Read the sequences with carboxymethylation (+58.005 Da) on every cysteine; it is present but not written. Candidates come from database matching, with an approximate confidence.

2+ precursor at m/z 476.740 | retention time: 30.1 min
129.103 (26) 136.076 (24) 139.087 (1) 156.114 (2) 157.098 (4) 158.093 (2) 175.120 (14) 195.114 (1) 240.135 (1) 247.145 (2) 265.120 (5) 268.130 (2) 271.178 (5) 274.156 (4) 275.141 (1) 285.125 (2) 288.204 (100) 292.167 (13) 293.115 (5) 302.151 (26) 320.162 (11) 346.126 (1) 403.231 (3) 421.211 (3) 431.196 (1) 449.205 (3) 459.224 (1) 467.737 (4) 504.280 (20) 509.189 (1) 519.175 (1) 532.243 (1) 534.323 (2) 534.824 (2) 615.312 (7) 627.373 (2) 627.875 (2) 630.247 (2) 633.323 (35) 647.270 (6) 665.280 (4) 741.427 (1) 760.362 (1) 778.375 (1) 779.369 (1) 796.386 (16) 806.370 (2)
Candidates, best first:
1. (fo)-KYETDIR, 90%
Matched intensity: 91%
Bonds covered: 6 of 6
Ion assignments: [(288.204, "y2+"), (633.323, "y5+"), (129.103, "a1+"), (302.151, "b2-H2O+"), (136.076, "imm. Y"), (504.280, "y4+"), (796.386, "y6+"), (175.120, "y1+"), (292.167, "a2+"), (320.162, "b2+"), (615.312, "y5-H2O+"), (647.270, "b5-H2O+"), (293.115, "internal YE"), (271.178, "y2-NH3+"), (265.120, "internal YE-CO"), (665.280, "b5+"), (467.737, "parent-H2O++"), (157.098, "b1+"), (403.231, "y3+"), (449.205, "b3+"), (421.211, "a3+"), (158.093, "y1-NH3+"), (431.196, "b3-H2O+"), (532.243, "b4-H2O+"), (509.189, "internal YETD"), (346.126, "internal ETD")]

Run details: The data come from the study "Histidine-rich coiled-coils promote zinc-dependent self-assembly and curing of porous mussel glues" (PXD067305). The sample derives from Mytilus edulis. Gel bands reduced with DTT, alkylated with iodoacetic acid, trypsin digested; nano-LC on Acclaim PepMap C18, 3 h 2-35% acetonitrile gradient; Orbitrap Fusion, MS1 120,000 resolution, HCD MS2 at top speed. Protein cleavage by trypsin. The data come from Orbitrap Fusion.